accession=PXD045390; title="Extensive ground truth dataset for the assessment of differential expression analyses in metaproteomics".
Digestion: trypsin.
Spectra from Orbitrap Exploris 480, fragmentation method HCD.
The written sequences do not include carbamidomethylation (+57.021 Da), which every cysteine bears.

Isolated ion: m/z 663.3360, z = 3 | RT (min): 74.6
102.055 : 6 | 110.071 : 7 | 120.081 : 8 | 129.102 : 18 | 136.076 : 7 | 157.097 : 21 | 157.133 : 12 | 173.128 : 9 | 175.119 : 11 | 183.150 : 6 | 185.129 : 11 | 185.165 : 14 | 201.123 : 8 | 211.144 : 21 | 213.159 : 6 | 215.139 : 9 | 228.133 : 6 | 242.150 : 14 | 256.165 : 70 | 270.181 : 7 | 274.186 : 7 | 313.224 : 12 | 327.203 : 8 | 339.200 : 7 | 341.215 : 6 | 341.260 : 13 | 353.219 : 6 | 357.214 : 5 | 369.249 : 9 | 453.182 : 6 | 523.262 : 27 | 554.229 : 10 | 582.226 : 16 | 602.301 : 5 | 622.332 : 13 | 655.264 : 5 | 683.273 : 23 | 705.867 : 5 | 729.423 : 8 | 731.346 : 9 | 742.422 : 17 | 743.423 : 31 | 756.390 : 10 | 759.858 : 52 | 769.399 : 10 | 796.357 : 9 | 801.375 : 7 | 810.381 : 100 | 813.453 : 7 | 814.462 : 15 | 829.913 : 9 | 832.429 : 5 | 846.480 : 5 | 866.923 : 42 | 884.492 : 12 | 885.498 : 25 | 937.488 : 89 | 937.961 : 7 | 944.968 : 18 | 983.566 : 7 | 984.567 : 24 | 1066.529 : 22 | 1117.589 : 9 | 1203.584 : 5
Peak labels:
102.055: imm(E)
110.071: imm(H)
120.081: imm(F)
129.102: a2
136.076: imm(Y)
157.097: b2
175.119: y1
185.165: internal-VI-CO
213.159: internal-VI
215.139: internal-IT
256.165: b3
270.181: internal-GVI
369.249: b4
523.262: y5
602.301: y11^2
622.332: y6
731.346: y15^2
759.858: y16^2
769.399: y7
801.375: y17-H2O^2
810.381: y17^2
866.923: y18^2
937.488: y9
944.968: y20^2
1066.529: y10
1203.584: y11
Likeliest peptide: VGVITGGGSGHEPAFVGYAGR
Est. probability: 99%
Molecular formula: C88H134N26O27 | Mass error: -2.5 ppm | Matched intensity: 59% | Backbone bonds with an ion: 13 of 20 | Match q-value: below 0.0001 | Precursor neutral mass: 1986.986 Da
Another precursor seems to contribute: IAGVVAAPASQLAR, charge 2, m/z 662.39; its peaks: b2 185.129, b3 242.150, y7 742.422, y8 813.453, y9 884.492, y10 983.566